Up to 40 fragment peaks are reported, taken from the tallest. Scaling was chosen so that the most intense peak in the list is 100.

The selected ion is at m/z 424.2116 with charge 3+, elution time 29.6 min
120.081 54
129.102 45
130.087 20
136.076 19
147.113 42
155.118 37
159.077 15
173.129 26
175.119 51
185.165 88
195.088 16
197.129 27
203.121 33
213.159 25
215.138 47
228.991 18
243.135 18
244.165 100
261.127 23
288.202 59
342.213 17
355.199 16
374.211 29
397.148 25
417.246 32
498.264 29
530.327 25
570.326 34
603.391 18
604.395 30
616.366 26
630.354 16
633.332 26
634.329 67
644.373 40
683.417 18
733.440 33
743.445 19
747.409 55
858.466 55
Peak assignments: 175.119 = y1+, 288.202 = y2+, 417.246 = y3+, 530.327 = y4+, 644.373 = y5+, 743.445 = y6+, 858.466 = y7+, 498.264 = y8++, 397.148 = internal SGHD
Peptide matches: {"MSGHDVNLEIR": 0.99}
Mods: none
Chemical formula: C52H87N17O18S
Mass error: -0.5 ppm
Intensity explained: 24%
Cleavages seen: 8 of 10
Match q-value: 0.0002
Measured neutral mass: 1269.613 Da
Stretches of unproven order: M1-G3

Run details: Digestion enzyme: trypsin. Fragment spectra were generated by HCD and measured on Orbitrap Exploris 480.